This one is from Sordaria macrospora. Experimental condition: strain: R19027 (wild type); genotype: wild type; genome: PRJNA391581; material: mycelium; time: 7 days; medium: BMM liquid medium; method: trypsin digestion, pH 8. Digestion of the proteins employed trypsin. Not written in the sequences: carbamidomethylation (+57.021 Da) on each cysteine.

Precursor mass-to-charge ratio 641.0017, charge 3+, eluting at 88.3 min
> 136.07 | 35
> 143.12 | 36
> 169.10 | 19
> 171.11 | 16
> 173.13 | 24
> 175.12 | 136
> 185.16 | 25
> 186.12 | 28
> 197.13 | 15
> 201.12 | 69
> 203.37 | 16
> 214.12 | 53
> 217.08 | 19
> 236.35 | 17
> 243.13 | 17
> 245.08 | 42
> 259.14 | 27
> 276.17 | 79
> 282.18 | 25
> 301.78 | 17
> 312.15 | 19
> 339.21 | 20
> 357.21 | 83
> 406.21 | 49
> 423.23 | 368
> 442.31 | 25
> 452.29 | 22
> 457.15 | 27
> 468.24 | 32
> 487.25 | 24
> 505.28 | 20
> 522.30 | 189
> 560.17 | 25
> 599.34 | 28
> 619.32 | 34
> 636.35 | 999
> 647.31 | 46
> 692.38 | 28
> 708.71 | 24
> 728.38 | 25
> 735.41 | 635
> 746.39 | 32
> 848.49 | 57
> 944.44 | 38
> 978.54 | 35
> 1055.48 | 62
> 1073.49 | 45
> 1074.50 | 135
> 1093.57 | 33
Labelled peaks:
636.35 → y5
735.41 → y6
423.23 → y3
522.30 → y4
175.12 → y1
357.21 → b4
276.17 → y2
201.12 → b2
1055.48 → b10-H2O
848.49 → y7
214.12 → internal VN
406.21 → y3-NH3
1073.49 → b10
245.08 → internal DE
944.44 → b9
143.12 → internal GL-CO
619.32 → y5-NH3
186.12 → internal VN-CO
599.34 → b6
259.14 → y2-NH3
282.18 → b3-H2O
728.38 → b7
173.13 → a2
452.29 → b5-H2O
505.28 → y4-NH3
339.21 → b4-H2O
243.13 → internal LE
171.11 → internal GL
Candidates, best first:
1. ISVGLEETDELVNVFTR: almost certain, 99%
Chemical formula: C84H137N21O30
Error: -0.4 ppm
Cleavages seen: 12 of 16
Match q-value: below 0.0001
Observed mass: 1919.983 Da
Order not shown by the fragments: I1-S2, V3-G4, L5-E6, T8-D9